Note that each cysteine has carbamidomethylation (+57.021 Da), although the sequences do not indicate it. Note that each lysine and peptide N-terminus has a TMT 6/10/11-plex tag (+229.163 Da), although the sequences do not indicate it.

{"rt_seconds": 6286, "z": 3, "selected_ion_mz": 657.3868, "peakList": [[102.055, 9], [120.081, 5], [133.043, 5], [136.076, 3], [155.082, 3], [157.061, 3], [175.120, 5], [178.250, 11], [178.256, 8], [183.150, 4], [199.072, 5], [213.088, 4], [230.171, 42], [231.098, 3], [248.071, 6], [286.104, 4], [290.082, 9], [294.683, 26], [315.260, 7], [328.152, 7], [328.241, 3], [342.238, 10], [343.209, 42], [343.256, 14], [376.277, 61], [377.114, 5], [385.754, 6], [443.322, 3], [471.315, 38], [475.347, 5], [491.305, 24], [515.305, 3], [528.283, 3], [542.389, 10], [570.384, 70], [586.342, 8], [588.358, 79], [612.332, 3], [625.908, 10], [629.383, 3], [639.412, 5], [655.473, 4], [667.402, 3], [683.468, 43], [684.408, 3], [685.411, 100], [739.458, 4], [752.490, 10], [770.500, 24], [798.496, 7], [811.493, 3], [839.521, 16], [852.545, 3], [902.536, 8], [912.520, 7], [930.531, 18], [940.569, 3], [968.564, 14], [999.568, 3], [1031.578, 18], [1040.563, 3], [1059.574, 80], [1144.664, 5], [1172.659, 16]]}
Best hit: LQVISCEILPPDK - high
Molecular formula: C83[13C]8H154N18[15N]2O25S
Monoisotopic mass: 1969.1324 Da
Error: +3.1 ppm
Bonds covered: 12 of 12
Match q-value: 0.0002
Marked peaks:
376.277,y1+
491.305,y2+
588.358,y3+
294.683,y3++
685.411,y4+
343.209,y4++
798.496,y5+
343.256,b1+
471.315,b2+
570.384,b3+
683.468,b4+
770.500,b5+
930.531,b6+
1059.574,b7+
1172.659,b8+
667.402,y4-H2O+
752.490,b5-H2O+
912.520,b6-H2O+
315.260,a1+
443.322,a2+
542.389,a3+
655.473,a4+
902.536,a6+
1031.578,a7+
1144.664,a8+
213.088,internal PD
248.071,internal SC
290.082,internal CE
377.114,internal SCE
102.055,immonium E
133.043,immonium C(cam)
230.171,cleaved tag

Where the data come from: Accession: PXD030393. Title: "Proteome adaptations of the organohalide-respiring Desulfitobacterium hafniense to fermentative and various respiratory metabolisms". Organism(s): Desulfitobacterium hafniense DCB-2. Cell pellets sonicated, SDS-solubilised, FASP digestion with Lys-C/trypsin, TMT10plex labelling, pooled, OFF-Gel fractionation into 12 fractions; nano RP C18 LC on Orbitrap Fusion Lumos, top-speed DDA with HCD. Conditions of this sample: strain: DCB-2; material: cells; extract: OFF-Gel peptide fraction; fraction: 02. Cleavage enzyme: trypsin. The mass spectrometer used was Orbitrap Fusion Lumos, with HCD as the fragmentation method.